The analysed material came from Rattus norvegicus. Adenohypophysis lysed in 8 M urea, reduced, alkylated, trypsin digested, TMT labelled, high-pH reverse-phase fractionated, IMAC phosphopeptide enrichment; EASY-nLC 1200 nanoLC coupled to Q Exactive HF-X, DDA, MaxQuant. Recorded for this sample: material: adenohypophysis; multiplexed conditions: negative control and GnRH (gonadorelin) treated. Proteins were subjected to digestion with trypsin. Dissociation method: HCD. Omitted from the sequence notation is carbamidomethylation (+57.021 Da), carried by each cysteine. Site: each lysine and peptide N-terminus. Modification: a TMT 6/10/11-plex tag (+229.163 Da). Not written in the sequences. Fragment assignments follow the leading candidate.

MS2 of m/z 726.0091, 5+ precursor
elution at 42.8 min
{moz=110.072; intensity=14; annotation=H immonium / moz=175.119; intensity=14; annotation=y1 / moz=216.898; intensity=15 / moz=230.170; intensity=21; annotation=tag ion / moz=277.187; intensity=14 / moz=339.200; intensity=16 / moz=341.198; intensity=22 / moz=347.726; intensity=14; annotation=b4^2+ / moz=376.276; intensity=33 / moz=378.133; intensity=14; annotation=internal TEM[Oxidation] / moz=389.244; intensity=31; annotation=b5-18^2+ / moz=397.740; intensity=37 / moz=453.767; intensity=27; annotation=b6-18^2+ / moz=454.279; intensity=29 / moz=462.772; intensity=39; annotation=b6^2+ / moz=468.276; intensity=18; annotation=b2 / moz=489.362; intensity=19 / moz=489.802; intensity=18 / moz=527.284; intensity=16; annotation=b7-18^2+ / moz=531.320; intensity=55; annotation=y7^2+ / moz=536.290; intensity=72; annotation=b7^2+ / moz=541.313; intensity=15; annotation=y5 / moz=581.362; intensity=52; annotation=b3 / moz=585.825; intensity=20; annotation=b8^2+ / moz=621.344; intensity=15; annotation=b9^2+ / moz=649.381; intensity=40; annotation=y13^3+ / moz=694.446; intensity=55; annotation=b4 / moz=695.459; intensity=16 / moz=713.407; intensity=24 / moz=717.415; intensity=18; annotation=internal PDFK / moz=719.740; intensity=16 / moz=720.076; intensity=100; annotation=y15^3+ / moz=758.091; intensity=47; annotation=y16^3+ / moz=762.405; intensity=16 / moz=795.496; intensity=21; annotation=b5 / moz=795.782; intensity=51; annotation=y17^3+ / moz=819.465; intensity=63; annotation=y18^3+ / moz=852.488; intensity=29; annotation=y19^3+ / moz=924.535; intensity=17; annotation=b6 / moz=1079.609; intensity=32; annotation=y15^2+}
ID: HTLITEM[Oxidation]VALNPDFKPPADYKPPATR
Estimated confidence: very high
Precursor mass error: +4.0 ppm; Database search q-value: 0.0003; From protein: Splicing factor 1 (Sf1, F1LM37); Position in protein: 112-137; Organism: Rattus norvegicus; Measured neutral mass: 3625.009 Da